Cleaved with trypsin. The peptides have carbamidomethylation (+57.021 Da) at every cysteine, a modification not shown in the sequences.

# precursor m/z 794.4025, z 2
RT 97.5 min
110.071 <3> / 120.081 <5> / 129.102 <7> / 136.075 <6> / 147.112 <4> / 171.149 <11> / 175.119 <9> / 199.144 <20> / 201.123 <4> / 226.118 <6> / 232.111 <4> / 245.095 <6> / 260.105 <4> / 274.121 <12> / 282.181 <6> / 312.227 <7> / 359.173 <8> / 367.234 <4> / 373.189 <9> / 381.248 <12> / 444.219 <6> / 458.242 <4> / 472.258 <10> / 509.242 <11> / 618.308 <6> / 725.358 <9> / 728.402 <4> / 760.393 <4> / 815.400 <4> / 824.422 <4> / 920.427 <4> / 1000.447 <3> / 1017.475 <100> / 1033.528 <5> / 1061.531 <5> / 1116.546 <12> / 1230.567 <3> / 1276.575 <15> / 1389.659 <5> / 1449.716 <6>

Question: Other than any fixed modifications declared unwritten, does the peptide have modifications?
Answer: Negative.

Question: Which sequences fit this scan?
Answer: VVICVPCGATQVER (prob. 0.99)

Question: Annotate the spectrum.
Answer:
* 1017.475 = y9
* 199.144 = b2
* 1276.575 = y11
* 1116.546 = y10
* 274.121 = internal IC
* 509.242 = y9++
* 171.149 = a2
* 472.258 = b4
* 175.119 = y1
* 373.189 = internal VIC
* 312.227 = b3
* 1389.659 = y12
* 232.111 = internal CV-CO
* 760.393 = y7
* 920.427 = y8
* 260.105 = internal CV
* 1000.447 = y9-NH3

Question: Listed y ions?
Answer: y1, y7, y8, y9, y10, y11 and y12.

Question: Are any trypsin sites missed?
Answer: Zero.

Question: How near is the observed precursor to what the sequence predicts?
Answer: The computed m/z is 794.4027; the error is therefore -0.3 ppm.

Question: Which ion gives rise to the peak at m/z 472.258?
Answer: The ion b4 accounts for m/z 472.258: the first 4 residues (VVIC), charge 1+.